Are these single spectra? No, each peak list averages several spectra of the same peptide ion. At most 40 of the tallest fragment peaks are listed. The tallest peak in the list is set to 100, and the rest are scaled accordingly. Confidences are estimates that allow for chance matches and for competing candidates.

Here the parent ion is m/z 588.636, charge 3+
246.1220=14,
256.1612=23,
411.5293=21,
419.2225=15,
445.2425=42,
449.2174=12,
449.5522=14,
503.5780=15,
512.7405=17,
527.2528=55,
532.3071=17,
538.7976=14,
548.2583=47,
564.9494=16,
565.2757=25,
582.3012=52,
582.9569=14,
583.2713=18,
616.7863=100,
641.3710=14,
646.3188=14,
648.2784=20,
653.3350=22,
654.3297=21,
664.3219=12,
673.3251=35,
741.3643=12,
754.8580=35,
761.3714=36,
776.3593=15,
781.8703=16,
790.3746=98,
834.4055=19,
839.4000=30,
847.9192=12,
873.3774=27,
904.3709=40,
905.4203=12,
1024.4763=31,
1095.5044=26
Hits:
#1 ALAYLHAGQGEAHGNVR - 99%
Mods: none; Elemental formula: C76H118N26O23; Order not fixed by the main ion series: G8-Q9, G10-E11, G14-R17
Ion assignments: b3 256.1612, b4 419.2225, y4 445.2425, y14^3 503.5780, y10^2 512.7405, y15^3 527.2528, b5 532.3071, y11^2 548.2583, y16^3 564.9494, y5-17 565.2757, y5 582.3012, p-17^3 582.9569, b12-17^2 583.2713, y12^2 616.7863, y6 653.3350, y13-18^2 664.3219, y13^2 673.3251, y14^2 754.8580, y15-17^2 781.8703, y15^2 790.3746, y8 839.4000, y10 1024.4763, y11 1095.5044

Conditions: The sample was sourced from Zea mays. Fragment ions were generated by CID.